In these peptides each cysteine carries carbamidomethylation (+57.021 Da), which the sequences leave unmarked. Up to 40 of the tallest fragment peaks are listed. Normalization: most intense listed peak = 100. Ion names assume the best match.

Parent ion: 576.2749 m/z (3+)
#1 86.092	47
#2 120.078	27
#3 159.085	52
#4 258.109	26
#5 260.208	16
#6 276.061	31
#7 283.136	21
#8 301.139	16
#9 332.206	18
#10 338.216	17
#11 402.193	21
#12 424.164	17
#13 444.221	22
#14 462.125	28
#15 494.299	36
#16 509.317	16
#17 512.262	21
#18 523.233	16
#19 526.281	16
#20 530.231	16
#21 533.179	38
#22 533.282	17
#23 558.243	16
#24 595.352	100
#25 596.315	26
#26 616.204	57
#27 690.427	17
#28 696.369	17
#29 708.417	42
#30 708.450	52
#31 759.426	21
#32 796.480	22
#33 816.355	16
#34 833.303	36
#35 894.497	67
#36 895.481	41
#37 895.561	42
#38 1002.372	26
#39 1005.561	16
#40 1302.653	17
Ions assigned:
120.078: imm(F)
276.061: b2
462.125: b4
494.299: y4
595.352: y5
616.204: b6-18
690.427: y6-18
708.417: y6
833.303: b8
894.497: y7
1002.372: b9-17
Peptide: DCGEATAQWITSFLK
Match confidence: probable, 90%
Modifications: only the fixed ones
Backbone bonds with an ion: 6 of 14
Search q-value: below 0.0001
Protein: Mitochondrial amidoxime-reducing component 1 (MTARC1, Q5VT66)
Position in protein: 160-174
Taxon: Homo sapiens
Precursor neutral mass: 1725.803 Da
Order not fixed by the main ion series: D1-C2, G3-E4, A5-Q8, S12-K15

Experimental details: The material is from Homo sapiens. Recorded for this sample: material: induced pluripotent stem cells; strain: 32R1-P32. Protease for the digest: trypsin. The mass spectrometer was TripleTOF 5600.